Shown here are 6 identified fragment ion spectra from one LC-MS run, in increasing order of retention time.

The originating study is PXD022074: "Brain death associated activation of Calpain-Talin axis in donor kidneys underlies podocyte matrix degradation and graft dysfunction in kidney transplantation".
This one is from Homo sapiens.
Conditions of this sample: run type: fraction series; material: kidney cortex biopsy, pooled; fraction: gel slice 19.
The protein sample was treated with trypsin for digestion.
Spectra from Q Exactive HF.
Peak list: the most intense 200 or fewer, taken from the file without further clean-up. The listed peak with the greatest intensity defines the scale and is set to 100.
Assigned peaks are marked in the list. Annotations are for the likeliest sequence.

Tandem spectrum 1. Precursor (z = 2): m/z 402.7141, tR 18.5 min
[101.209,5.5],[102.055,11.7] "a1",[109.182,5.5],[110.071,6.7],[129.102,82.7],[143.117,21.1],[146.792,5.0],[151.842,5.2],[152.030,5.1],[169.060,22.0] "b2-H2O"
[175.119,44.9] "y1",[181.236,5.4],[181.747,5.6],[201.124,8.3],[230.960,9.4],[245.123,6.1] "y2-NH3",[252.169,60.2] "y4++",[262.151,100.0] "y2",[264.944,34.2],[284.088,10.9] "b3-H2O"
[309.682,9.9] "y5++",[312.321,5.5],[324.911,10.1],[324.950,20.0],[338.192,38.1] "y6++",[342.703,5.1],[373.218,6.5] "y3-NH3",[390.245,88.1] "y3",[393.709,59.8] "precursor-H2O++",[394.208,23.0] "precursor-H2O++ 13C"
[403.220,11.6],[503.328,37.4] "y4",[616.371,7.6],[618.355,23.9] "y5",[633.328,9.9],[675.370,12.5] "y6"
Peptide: EGDLKSR - 99%
Molecular formula: C32H57N11O13 | Cleavages seen: 6 of 6 | Source protein: LRP chaperone MESD (MESD, Q14696)

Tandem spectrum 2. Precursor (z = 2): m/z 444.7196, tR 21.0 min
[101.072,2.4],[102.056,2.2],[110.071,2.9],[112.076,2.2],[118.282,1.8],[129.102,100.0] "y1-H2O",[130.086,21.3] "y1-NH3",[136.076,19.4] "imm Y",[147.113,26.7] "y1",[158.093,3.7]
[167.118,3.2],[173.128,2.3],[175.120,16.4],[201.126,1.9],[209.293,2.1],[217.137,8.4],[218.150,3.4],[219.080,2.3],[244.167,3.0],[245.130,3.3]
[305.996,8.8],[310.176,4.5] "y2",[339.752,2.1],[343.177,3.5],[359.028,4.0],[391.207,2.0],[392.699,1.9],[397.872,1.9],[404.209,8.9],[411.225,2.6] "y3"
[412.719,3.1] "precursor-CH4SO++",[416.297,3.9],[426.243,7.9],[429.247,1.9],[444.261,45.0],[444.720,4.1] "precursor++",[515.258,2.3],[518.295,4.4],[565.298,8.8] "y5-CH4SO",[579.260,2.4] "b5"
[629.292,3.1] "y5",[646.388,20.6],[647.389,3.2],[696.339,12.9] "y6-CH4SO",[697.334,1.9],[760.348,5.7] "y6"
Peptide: KMM[Oxidation]ATYK - 95%
Molecular formula: C38H65N9O11S2 | Cleavages seen: 5 of 6 | Source protein: Succinate dehydrogenase [ubiquinone] iron-sulfur subunit, mitochondrial (SDHB, P21912)

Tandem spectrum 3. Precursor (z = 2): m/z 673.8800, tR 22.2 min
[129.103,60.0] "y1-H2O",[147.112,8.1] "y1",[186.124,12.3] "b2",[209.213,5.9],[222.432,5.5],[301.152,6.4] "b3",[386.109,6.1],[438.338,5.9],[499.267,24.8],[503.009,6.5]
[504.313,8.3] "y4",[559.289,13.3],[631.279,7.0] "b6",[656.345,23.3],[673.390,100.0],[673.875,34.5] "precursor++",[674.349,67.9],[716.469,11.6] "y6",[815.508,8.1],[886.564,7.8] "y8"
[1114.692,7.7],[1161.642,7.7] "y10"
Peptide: GKDC[Carbamidomethyl]AVIVTQKK - 99%
Molecular formula: C57H103N17O18S | Cleavages seen: 6 of 11 | Source protein: Proteasome subunit alpha type-6 (PSMA6, P60900)

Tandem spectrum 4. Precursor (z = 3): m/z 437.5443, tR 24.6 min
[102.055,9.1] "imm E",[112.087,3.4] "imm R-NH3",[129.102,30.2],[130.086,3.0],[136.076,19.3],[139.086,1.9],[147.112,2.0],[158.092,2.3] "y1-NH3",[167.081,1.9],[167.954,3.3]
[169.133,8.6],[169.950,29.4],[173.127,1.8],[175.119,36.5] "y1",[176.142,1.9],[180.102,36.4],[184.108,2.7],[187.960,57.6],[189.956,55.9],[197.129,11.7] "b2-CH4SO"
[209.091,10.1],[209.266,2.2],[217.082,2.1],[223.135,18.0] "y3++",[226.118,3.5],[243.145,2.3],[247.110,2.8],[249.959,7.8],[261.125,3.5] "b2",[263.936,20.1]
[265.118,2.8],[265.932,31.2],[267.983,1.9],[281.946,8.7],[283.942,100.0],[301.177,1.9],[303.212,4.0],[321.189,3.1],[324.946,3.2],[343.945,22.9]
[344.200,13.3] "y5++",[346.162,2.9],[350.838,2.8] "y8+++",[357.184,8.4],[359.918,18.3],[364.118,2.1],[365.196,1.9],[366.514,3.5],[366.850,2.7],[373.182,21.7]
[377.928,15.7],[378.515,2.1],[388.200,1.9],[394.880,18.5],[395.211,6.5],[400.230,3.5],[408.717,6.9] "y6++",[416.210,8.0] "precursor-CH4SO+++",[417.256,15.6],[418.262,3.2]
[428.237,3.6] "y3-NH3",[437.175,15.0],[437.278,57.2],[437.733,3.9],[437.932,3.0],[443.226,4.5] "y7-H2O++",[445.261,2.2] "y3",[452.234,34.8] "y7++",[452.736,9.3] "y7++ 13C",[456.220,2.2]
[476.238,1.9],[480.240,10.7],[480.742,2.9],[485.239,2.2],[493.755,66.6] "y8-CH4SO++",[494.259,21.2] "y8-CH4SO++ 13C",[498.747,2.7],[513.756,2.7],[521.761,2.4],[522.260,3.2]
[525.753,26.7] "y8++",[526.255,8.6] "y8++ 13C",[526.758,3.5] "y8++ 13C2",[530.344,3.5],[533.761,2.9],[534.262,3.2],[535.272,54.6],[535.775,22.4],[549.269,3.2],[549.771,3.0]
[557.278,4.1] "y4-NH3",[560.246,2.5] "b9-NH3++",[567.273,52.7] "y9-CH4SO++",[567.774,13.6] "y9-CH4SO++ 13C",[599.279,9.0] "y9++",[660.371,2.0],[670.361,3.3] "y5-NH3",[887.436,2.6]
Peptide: LM[Oxidation]M[Oxidation]SELENRR - 99%
Molecular formula: C51H91N17O19S2 | Cleavages seen: 7 of 9 | Source protein: Adenylate kinase 4, mitochondrial (AK4, P27144)

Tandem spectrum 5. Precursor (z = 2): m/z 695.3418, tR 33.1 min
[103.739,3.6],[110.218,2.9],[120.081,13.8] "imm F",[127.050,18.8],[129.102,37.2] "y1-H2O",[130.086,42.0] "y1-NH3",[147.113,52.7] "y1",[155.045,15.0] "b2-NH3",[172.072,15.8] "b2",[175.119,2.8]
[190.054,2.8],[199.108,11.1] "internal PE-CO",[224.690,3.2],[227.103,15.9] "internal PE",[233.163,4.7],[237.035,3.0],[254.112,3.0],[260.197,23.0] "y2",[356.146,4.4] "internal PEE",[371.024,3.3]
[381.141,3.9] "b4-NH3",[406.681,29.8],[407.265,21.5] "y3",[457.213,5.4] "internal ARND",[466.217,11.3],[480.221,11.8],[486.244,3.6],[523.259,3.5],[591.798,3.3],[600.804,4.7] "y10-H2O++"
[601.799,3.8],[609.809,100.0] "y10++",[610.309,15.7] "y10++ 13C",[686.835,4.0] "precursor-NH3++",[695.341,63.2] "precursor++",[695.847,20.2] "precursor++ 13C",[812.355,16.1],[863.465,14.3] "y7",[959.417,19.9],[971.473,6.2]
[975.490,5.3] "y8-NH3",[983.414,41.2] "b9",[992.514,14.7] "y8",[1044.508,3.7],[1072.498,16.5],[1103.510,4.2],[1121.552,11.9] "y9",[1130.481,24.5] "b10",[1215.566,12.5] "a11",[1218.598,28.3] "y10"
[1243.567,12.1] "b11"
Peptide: GNPEEARNDFLK - 99%
Molecular formula: C59H92N18O21 | Cleavages seen: 7 of 11 | Source protein: Dehydrogenase/reductase SDR family member 6 (BDH2, Q9BUT1)

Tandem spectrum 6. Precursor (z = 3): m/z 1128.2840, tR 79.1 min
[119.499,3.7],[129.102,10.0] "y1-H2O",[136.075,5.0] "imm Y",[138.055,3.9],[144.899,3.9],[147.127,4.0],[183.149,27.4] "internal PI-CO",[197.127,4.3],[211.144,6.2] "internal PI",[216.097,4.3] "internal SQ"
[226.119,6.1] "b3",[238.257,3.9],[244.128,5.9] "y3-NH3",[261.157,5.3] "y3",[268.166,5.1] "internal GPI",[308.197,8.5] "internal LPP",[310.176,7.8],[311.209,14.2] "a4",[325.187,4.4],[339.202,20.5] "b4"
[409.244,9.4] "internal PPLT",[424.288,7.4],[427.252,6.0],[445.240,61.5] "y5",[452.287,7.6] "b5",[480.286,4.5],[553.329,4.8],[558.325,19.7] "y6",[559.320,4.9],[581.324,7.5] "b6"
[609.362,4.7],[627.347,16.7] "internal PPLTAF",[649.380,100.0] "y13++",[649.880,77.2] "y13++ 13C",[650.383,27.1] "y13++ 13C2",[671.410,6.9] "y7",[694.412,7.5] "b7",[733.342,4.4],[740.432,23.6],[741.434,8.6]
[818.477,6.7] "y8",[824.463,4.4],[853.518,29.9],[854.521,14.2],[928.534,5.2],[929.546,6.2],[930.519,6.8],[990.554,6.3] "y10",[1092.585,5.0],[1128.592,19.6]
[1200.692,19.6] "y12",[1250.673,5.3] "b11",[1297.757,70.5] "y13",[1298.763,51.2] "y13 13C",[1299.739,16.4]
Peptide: AGPILELEQWIDKYTSQLPPLTAFILPSGGK - 90%
Molecular formula: C159H248N36O45 | Cleavages seen: 14 of 30 | Source protein: Corrinoid adenosyltransferase MMAB (MMAB, Q96EY8)